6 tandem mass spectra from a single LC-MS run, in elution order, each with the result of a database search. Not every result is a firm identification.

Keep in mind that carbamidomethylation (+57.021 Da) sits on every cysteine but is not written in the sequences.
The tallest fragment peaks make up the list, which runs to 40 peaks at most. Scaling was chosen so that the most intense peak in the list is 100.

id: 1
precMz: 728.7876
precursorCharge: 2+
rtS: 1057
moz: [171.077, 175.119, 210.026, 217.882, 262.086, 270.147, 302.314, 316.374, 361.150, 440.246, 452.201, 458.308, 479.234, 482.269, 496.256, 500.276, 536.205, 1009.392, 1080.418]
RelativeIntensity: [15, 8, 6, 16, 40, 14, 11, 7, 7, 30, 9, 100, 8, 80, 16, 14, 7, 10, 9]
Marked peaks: -
Interpretation: unidentified

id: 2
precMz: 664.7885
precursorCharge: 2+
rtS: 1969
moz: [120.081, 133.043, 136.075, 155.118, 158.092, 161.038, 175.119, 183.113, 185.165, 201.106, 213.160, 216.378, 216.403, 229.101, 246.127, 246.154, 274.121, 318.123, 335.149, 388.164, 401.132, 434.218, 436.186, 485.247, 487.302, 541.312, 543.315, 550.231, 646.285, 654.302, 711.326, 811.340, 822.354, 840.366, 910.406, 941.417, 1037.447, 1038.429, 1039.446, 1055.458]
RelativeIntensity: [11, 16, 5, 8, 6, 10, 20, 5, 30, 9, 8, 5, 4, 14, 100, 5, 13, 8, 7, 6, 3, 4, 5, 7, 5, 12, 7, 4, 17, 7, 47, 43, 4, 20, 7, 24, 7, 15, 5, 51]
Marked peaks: 175.119 = y1 +R, 335.149 = y2 +C, 434.218 = y3 +V, 654.302 = y5 +GY, 711.326 = y6 +G, 840.366 = y7 +E, 941.417 = y8 +T, 1055.458 = y9 +N, 274.121 = b2 +CI, 388.164 = b3 +N, 158.092 = y1-NH3, 318.123 = y2-NH3, 822.354 = y7-H2O, 1037.447 = y9-H2O, 1038.429 = y9-NH3, 133.043 = a1, 246.127 = a2, 136.075 = imm(Y)
Interpretation: CINTEGGYVCR
Match confidence: confident
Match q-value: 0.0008

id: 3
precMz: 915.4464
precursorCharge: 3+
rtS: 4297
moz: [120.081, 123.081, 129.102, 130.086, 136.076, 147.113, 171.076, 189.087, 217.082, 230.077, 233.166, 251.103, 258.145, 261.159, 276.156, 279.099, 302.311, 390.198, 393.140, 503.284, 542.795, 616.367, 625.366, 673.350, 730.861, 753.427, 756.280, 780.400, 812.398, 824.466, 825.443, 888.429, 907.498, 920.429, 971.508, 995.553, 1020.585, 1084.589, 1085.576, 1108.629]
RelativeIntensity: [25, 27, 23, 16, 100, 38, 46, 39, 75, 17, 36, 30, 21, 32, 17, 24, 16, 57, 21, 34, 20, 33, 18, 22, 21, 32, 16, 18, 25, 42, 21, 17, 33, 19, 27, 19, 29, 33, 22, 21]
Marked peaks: -
Interpretation: no confident match

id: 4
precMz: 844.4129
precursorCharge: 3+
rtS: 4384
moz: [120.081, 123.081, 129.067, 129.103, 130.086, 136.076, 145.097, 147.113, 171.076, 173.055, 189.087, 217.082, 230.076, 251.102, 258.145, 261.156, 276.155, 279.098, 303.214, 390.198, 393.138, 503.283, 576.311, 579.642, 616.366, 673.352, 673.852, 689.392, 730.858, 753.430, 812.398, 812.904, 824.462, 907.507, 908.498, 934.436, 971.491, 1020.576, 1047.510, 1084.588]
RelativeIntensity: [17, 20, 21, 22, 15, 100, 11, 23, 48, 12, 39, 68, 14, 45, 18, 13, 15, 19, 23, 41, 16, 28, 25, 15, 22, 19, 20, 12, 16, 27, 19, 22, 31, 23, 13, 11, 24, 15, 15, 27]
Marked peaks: -
Interpretation: none found

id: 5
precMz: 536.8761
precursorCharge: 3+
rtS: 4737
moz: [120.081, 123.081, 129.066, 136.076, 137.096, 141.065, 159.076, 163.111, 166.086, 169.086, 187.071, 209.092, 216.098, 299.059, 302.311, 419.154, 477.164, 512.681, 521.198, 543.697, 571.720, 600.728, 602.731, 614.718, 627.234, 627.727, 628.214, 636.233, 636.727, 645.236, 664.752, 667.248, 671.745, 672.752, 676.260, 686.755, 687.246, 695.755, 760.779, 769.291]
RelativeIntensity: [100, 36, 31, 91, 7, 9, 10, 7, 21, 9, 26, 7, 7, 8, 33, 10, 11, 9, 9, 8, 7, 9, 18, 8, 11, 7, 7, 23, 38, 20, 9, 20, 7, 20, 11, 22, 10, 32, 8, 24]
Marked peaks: -
Interpretation: no reliable match

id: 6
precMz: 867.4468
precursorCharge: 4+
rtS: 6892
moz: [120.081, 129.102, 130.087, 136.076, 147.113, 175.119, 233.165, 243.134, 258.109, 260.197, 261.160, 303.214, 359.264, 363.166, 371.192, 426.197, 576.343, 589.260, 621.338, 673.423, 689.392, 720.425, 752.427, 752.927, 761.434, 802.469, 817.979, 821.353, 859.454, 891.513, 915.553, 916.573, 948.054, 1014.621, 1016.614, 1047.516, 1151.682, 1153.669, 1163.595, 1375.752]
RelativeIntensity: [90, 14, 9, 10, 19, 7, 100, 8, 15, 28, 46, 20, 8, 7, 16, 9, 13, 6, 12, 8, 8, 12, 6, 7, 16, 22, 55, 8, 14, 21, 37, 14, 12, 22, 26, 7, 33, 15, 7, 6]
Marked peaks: -
Interpretation: no peptide assigned

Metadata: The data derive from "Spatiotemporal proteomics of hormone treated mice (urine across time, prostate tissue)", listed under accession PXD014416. organism=Mus musculus. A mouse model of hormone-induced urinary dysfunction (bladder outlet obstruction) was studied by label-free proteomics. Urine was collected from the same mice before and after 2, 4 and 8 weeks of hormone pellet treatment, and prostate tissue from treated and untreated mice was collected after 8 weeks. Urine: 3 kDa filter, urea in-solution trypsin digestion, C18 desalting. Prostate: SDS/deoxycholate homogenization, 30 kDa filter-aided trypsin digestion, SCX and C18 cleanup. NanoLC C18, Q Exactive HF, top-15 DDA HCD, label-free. Sample details: material: urine; treatment: untreated (before hormone pellet); time: 0 weeks. Cleavage enzyme: trypsin. The technique used to fragment the peptides was HCD.